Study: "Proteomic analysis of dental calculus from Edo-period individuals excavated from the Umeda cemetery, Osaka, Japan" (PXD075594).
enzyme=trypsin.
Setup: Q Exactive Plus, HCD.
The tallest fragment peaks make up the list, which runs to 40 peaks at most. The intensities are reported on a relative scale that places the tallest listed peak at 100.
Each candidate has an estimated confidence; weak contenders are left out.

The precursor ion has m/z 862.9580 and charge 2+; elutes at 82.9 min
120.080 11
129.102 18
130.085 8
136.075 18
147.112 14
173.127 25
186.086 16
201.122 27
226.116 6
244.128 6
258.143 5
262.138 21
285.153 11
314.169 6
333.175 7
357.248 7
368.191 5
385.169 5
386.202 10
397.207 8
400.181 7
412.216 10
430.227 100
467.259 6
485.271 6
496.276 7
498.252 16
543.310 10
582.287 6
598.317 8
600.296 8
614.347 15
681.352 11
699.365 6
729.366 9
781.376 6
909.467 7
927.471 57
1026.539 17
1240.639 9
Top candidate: TVGQVDVVPTDAIPADK [99%]
Mods: none
Theoretical neutral mass: 1723.8992 Da
Precursor mass error: +1.3 ppm
Neutral mass: 1723.901 Da
Residues the ladder does not order: T1-V2, P9-T10
Assignments:
ion	m/z
y1-H2O	129.102
y1-NH3	130.085
y1	147.112
a2	173.127
GQ internal	186.086
b2	201.122
y2-H2O	244.128
b3	258.143
y2	262.138
VGQ internal	285.153
VDV internal	314.169
y3	333.175
b4-H2O	368.191
PTDA internal	385.169
b4	386.202
DAIP internal	397.207
GQVD internal	400.181
y4-H2O	412.216
y4	430.227
b5-H2O	467.259
b5	485.271
PTDAI internal	498.252
y5	543.310
b6-H2O	582.287
b6	600.296
y6	614.347
b7-H2O	681.352
b7	699.365
y7	729.366
y9-H2O	909.467
y9	927.471
y10	1026.539
y12	1240.639